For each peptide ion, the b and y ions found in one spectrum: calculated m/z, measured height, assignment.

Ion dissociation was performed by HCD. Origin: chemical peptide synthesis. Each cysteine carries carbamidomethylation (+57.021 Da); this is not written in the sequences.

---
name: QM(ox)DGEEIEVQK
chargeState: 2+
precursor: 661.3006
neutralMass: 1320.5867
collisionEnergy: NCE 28
mz: [147.113,275.171,276.101,373.208,374.240,391.128,448.150,503.282,577.192,597.271,616.366,706.235,745.409,819.319,874.452,931.473,1046.500,1193.535]
intensity: [43,40,40,3,42,26,9,63,10,81,41,11,55,9,26,71,100,9]
ann: ["y1","y2","b2","y6^2+","y3","b3","b4","y4","b5","y10^2+","y5","b6","y6","b7","y7","y8","y9","y10"]

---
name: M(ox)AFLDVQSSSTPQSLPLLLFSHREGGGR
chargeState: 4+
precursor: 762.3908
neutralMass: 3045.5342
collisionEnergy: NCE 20
mz: [219.080,366.148,479.232,594.259,622.011,655.694,684.704,693.328,713.715,719.899,742.726,776.441,785.412,819.957,821.386,883.987,894.472,908.418,932.513,983.037,995.450,1026.553,1070.069,1082.482,1113.585,1183.530]
intensity: [5,5,2,5,54,7,1,8,2,22,3,4,4,8,7,3,3,3,100,7,2,8,3,2,6,5]
ann: ["b2","b3","b4","b5","y17^3+","y18^3+","y19^3+","b6","y20^3+","y13^2+","y21^3+","y14^2+","y22^3+","y15^2+","b7","y16^2+","y25^3+","b8","y17^2+","y18^2+","b9","y19^2+","y20^2+","b10","y21^2+","b11"]

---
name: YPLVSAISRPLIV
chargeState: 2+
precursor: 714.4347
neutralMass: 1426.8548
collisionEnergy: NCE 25
mz: [118.086,231.170,261.123,374.207,441.307,473.276,494.285,542.811,560.308,584.377,597.408,599.353,631.345,632.903,655.895,684.440,744.429,797.524,831.461,868.561,955.594,987.562,1054.662,1167.746,1197.699,1264.799,1310.783]
intensity: [1,7,32,45,25,57,2,1,12,2,10,15,12,44,63,35,11,27,3,22,100,17,33,20,5,2,1]
ann: ["y1","y2","b2","b3","y4","b4","b9^2+","b10^2+","b5","y11^2+","y5","b11^2+","b6","y12^2+","b12^2+","y6","b7","y7","b8","y8","y9","b9","y10","y11","b11","y12","b12"]

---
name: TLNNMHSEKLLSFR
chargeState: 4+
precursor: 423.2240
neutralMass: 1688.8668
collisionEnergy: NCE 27
mz: [175.119,215.139,318.197,322.187,382.245,409.219,416.557,443.225,454.571,490.282,492.586,522.303,530.280,558.812,624.332,635.388,681.353,738.375,763.482,979.557]
intensity: [18,27,5,11,9,67,5,6,16,20,100,79,42,45,30,30,30,42,6,10]
ann: ["y1","b2","y5^2+","y2","y6^2+","y3","y10^3+","b4","y11^3+","y8^2+","y12^3+","y4","y13^3+","y9^2+","y10^2+","y5","y11^2+","y12^2+","y6","y8"]